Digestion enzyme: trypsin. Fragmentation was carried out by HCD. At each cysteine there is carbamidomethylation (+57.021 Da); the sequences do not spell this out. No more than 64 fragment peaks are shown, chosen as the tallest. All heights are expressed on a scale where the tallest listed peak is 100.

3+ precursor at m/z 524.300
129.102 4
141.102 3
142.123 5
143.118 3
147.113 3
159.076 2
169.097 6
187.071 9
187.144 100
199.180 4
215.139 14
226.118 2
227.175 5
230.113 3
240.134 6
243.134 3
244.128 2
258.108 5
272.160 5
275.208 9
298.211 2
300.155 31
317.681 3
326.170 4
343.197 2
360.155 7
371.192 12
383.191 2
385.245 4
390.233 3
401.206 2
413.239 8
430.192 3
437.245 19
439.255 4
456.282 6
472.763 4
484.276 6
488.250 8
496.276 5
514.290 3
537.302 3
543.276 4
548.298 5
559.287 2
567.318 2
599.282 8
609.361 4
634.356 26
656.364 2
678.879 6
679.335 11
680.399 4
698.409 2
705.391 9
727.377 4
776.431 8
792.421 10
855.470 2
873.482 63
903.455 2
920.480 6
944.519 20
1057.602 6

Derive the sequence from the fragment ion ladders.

For precursor m/z 524.300 and charge 3+: neutral mass 1569.878 Da.

Here is the y series, read from the C-terminus and starting from water plus a proton (19.018):
y1 147.113: +128.095 = K
y2 275.208: +128.095 = K
y3 390.233: +115.025 = D
y4 537.302: +147.069 = F
y5 634.356: +97.054 = P
y6 705.391: +71.035 = A
y7 776.431: +71.040 = A
y8 873.482: +97.051 = P
y9 944.519: +71.037 = A
y10 1057.602: +113.083 = L/I
The last y ion falls 513.28 short of MH+, which corresponds to residues left unassigned

b ladder, starting at 1.007 for a proton, read from the N-terminus:
b2 215.139: +214.132 = perhaps L/I + T (order unknown)
b3 272.160: +57.021 = G
b4 401.206: +129.046 = E
b5 514.290: +113.084 = L/I
b7 698.409: +184.119 = perhaps A + L/I (order unknown)

Putting the steps together: (214.132 Da)GELLAPAAPFDKK. This is not a full sequence. I and L are not distinguished.

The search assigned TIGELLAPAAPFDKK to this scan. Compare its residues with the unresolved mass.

TI accounts for the 214.132 gap (calc. 214.132).
Whole peptide: calculated 1569.877 Da, measured 1569.878.

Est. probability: 99%
Peak labels: y1-H2O at 129.102 | int. AP-CO at 141.102 | y1 at 147.113 | int. GE-CO at 159.076 | int. AP at 169.097 | int. GE at 187.071 | a2 at 187.144 | int. LL-CO at 199.180 | b2 at 215.139 | int. LL at 227.175 | int. APA at 240.134 | int. EL at 243.134 | int. DK at 244.128 | b3 at 272.160 | y2 at 275.208 | int. LLA at 298.211 | int. IGE at 300.155 | y5 2+ at 317.681 | int. PFD at 360.155 | b4-H2O at 383.191 | y3 at 390.233 | b4 at 401.206 | int. IGEL at 413.239 | y8 2+ at 437.245 | y9 2+ at 472.763 | int. PFDK at 488.250 | b5-H2O at 496.276 | b5 at 514.290 | y4 at 537.302 | int. PAAPFD at 599.282 | b6-H2O at 609.361 | y5 at 634.356 | y13 2+ at 678.879 | b7-H2O at 680.399 | b7 at 698.409 | y6 at 705.391 | y7 at 776.431 | y8-H2O at 855.470 | y8 at 873.482 | y9 at 944.519 | y10 at 1057.602